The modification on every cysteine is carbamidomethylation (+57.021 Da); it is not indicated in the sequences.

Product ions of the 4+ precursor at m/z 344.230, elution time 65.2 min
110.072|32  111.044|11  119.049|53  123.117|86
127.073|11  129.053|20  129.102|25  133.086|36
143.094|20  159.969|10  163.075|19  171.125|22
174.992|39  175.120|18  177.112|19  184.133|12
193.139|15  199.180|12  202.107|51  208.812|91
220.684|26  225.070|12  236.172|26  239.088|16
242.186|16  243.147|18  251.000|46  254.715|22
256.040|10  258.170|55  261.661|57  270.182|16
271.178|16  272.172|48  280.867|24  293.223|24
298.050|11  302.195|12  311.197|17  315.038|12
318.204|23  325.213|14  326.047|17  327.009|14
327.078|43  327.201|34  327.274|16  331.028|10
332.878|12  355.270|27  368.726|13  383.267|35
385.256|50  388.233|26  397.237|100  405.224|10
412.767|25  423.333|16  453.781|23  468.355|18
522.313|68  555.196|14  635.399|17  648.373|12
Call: LKLLLGTLHLPR
Probability: 99%
Mods: none; Explained intensity: 32%; Bonds covered: 10 of 11; Taxon: Homo sapiens; Precursor neutral mass: 1372.891 Da
Fragment annotation:
* 110.072 = imm(H)
* 175.120 = y1
* 242.186 = b2
* 261.661 = y4(2+)
* 272.172 = y2
* 318.204 = y5(2+)
* 327.274 = a3
* 355.270 = b3
* 368.726 = y6(2+)
* 385.256 = y3
* 388.233 = y7-H2O(2+)
* 397.237 = y7(2+)
* 453.781 = y8(2+)
* 468.355 = b4
* 522.313 = y4
* 635.399 = y5

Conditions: The sample material stems from Homo sapiens. Recorded for this sample: strain: Jurkat; extract: K-GG peptide immunoprecipitation; method: SILAC triple labelling (light/medium/heavy), basic reversed-phase fractionation; fraction: basic reversed-phase fraction 8. The sample was digested using trypsin. Which fragmentation method? HCD.